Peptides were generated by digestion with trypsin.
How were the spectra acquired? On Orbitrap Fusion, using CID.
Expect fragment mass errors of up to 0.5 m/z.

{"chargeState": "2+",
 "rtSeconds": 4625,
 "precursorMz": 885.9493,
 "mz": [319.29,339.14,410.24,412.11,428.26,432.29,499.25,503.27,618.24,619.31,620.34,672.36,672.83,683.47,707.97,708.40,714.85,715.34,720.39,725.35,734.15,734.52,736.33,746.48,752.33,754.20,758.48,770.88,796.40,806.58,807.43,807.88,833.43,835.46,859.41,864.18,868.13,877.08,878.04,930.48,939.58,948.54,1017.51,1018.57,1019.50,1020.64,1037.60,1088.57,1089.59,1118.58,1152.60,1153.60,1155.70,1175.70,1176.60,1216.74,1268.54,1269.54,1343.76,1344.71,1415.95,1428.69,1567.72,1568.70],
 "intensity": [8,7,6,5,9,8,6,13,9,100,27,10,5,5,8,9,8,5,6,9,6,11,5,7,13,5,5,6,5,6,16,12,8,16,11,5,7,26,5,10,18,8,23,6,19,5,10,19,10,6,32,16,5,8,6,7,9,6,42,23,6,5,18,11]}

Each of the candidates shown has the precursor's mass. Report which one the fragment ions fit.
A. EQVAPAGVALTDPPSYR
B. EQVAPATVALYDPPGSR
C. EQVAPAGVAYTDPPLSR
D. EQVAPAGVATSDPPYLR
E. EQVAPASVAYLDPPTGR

EQVAPAGVALTDPPSYR, choice A. Matched b and y ions by option: 14 for A, 7 for B, 9 for C, 9 for D and 7 for E.

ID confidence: confident, 99%
Matched peaks:
| m/z | ion |
|---|---|
| 619.31 | y5 |
| 835.46 | y7 |
| 948.54 | y8 |
| 1019.50 | y9 |
| 1118.58 | y10 |
| 1175.70 | y11 |
| 1343.76 | y13 |
| 672.36 | y13^2 |
| 707.97 | y14^2 |
| 428.26 | b4 |
| 752.33 | b8 |
| 1037.60 | b11 |
| 1152.60 | b12 |
| 930.48 | y8-H2O |
| 339.14 | b3-H2O |
| 410.24 | b4-H2O |
| 734.52 | y6 or b8-H2O |
| 877.08 | precursor-H2O^2 |
| 620.34 | y5 13C |
| 1153.60 | b12 13C |
| 1176.60 | y11 13C |
| 1344.71 | y13 13C |